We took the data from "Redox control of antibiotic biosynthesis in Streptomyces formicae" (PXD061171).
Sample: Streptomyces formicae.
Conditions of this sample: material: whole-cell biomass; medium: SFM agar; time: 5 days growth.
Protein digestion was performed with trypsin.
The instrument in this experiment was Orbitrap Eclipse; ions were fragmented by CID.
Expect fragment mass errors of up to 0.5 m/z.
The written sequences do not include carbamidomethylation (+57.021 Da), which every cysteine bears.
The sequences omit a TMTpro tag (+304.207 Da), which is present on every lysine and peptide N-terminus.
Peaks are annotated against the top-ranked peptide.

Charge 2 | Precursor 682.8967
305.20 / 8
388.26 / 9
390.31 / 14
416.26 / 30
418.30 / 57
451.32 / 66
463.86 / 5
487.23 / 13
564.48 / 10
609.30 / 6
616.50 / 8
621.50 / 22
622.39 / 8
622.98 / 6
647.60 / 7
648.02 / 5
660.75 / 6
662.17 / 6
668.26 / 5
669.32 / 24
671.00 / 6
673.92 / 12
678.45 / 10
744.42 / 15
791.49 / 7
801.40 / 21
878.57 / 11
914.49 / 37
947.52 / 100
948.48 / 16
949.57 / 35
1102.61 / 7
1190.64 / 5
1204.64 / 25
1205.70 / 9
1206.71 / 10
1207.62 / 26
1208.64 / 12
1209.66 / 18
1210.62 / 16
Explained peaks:
390.31	a(1) or y(6)^2
416.26	y(3)
418.30	b(1)
487.23	a(2)
673.92	precursor-H2O^2
947.52	y(8)
948.48	y(8) iso1
949.57	b(6)
1190.64	b(8)
Proposed sequence: LPAFTDQLR - likely
Measured neutral mass: 1363.779 Da